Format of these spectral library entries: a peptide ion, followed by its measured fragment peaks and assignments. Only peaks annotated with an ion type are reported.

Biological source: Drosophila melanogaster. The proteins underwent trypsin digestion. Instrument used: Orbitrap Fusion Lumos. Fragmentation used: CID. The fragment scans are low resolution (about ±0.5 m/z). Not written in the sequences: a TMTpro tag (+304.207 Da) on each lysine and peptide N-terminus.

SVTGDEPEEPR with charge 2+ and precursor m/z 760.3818
627.3 = 1000 "y5"
1248.7 = 639 "b9"
893.5 = 559 "b6"
738.4 = 531 "y6-H2O"
764.4 = 467 "b5"
272.2 = 344 "y2"
751.5 = 300 "precursor-H2O(2+)"
1119.6 = 177 "b8"
392.3 = 132 "b1"
649.4 = 130 "b4"
491.3 = 111 "b2"
1029.5 = 108 "y9"
592.3 = 106 "b3"
401.2 = 98 "y3"
463.3 = 97 "a2"
628.3 = 95 "y5 iso1"
1128.6 = 90 "y10"
Reliability: 0.99

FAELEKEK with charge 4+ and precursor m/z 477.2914
506.9 = 1000 "y3(2+)"
447.9 = 820 "b5(2+)"
451.4 = 667 "y1"
580.4 = 659 "y2"
652.3 = 465 "b3"
571.5 = 384 "y4(2+)"
383.4 = 360 "b4(2+)"
664.0 = 295 "b6(2+)"
419.0 = 290 "y5(3+)"
562.4 = 265 "y2-H2O or y4-H2O(2+)"
381.3 = 189 "y4(3+)"
765.5 = 166 "b4"
581.4 = 141 "y2 iso1"
653.3 = 90 "b3 iso1"
628.0 = 85 "y5(2+)"
Reliability: 0.98